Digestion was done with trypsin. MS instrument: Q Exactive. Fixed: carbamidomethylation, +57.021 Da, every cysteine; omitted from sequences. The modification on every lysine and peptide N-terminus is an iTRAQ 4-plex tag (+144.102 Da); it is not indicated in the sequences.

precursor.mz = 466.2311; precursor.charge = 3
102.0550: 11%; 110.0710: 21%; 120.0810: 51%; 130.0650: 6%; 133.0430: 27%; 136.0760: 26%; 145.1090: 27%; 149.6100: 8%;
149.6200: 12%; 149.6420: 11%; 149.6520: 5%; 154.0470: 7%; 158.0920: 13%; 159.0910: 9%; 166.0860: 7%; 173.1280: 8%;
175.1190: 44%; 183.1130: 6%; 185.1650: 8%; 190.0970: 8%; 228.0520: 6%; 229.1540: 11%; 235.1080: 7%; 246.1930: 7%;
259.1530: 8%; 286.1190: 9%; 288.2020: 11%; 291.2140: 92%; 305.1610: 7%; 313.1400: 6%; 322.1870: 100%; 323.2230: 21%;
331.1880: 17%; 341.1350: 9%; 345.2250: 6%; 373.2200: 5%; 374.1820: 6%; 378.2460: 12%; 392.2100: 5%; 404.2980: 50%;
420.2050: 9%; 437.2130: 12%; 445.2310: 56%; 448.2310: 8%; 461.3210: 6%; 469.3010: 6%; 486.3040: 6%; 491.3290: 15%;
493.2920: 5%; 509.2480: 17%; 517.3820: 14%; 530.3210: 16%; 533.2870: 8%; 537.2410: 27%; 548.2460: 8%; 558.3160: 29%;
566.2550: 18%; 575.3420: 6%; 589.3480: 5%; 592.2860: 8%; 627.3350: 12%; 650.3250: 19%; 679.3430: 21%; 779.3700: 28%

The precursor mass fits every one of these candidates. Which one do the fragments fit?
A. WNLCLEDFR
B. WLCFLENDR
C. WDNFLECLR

WNLCLEDFR, labeled A. The counts of b and y ions that match are 8 for A, 2 for B and 4 for C.

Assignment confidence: 99%
Matched peaks:
322.1870  y2
445.2310  b2
120.0810  Imm-F
175.1190  y1
558.3160  b3
145.1090  intact tag
133.0430  Imm-C(cam)
679.3430  y5
566.2550  y4
331.1880  b1
530.3210  a3
158.0920  y1-NH3
437.2130  y3
102.0550  Imm-E
159.0910  Imm-W
548.2460  y4-H2O
305.1610  y2-NH3